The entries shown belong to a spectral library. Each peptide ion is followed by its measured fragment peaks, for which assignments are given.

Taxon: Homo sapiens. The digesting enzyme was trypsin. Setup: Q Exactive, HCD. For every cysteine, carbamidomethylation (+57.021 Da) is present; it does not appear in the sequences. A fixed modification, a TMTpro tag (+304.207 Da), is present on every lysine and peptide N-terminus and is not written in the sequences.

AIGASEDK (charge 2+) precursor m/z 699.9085
101.0714 5
110.0715 26
120.0811 6
136.0758 7
173.1496 5
175.1189 19
230.1702 41
232.1772 12
233.1803 18
246.1330 6
304.1574 5
305.2141 44 cleaved tag
323.2249 5
348.2564 31 a1
376.2515 100 b1
388.2878 13
416.2626 5
450.3185 5
451.3200 59 y1
461.3409 9 a2
489.2660 6
489.3355 36 b2
546.3563 24 b3
566.3475 17 y2
589.4002 9 a4
617.3941 19 b4
695.3915 10 y3
704.4272 10 b5
782.4223 18 y4
833.4688 9 b6
910.4797 26 y6
948.4962 22 b7
966.5039 5
1023.5651 19 y7
1094.6041 11
1169.6478 6
1237.6721 15
1238.6733 33
1242.6873 28
1243.6921 28
How sure: near certain

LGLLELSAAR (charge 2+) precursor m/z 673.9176
110.0715 34
120.0809 36
136.0757 17
158.0922 17 y1-NH3
169.1333 11
175.1188 61 y1
182.0812 10
227.1024 10
229.1293 10 y2-NH3
230.1701 27
232.1768 10
233.1799 13
305.2136 38 cleaved tag
321.2087 17
390.3032 32 a1
418.2981 59 b1
433.2723 25
451.3196 34
475.3201 20 b2
517.3090 39 y5
531.3813 17
546.3567 30
548.3718 14
555.3568 15
588.4038 26 b3
693.4240 18
701.4866 18 b4
788.4564 23
801.4386 16
815.4929 18
830.5353 32 b5
928.5753 9
929.5387 28 y9
1117.6694 13
1173.6921 15
1185.7003 24
1186.6965 57
1189.7087 47
1190.7091 61
1191.7135 100
How sure: near certain